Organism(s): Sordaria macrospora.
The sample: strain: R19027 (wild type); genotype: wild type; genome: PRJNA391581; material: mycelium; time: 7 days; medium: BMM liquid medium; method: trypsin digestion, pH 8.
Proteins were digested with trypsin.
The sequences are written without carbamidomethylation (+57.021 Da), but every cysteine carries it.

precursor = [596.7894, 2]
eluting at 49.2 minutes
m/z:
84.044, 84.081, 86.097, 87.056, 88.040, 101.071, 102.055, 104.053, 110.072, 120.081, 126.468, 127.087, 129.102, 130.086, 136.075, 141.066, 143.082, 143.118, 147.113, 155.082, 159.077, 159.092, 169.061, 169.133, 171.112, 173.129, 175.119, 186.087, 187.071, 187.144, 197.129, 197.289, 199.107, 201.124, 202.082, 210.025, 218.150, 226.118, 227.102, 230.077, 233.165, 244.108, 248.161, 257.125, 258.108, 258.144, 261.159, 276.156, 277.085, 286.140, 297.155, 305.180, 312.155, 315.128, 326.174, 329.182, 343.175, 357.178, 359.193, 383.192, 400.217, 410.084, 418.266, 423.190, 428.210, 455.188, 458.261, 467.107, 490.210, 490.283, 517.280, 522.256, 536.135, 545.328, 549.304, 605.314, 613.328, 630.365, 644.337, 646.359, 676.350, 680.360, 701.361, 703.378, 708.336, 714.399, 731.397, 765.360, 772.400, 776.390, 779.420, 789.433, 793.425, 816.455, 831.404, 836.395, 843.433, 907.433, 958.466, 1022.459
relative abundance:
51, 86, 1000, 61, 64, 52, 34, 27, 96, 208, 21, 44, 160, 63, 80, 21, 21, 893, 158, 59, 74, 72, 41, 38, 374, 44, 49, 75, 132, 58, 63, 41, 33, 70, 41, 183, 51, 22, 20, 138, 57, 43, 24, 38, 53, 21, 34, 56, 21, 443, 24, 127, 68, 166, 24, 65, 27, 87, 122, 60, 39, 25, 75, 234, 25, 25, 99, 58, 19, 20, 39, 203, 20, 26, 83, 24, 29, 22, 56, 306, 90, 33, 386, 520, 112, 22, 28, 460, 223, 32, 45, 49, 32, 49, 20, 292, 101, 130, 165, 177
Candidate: GIDAAGWVM[Oxidation]EK, 0.99
Precursor mass error: +4.1 ppm
Share of listed intensity explained: 65%
Bonds covered: 9 of 10
Protein match: Glycoside hydrolase family 30 protein (SMACR_04400, A0A8S8ZSW8)
Protein positions: 494-504
Observed mass: 1191.564 Da
Fragment assignments: {"84.044": "imm E-H2O", "84.081": "imm K-NH3", "86.097": "imm L/I", "88.040": "imm D", "102.055": "imm E", "104.053": "imm M", "129.102": "y1-H2O", "130.086": "y1-NH3", "143.082": "int. AA", "143.118": "a2", "147.113": "y1", "159.077": "int. DA-CO", "159.092": "imm W", "171.112": "b2", "187.071": "int. DA", "244.108": "int. GW", "258.108": "int. DAA", "258.144": "a3", "276.156": "y2", "277.085": "int. M[Oxidation]E", "286.140": "b3", "315.128": "int. DAAG", "329.182": "a4", "343.175": "int. GWV", "357.178": "b4", "359.193": "y3-CH4SO", "400.217": "a5", "423.190": "y3", "428.210": "b5", "458.261": "y4-CH4SO", "490.210": "int. GWVM[Oxidation]", "522.256": "y4", "644.337": "y5-CH4SO", "701.361": "y6-CH4SO", "708.336": "y5", "765.360": "y6", "772.400": "y7-CH4SO", "836.395": "y7", "843.433": "y8-CH4SO", "907.433": "y8", "958.466": "y9-CH4SO", "1022.459": "y9"}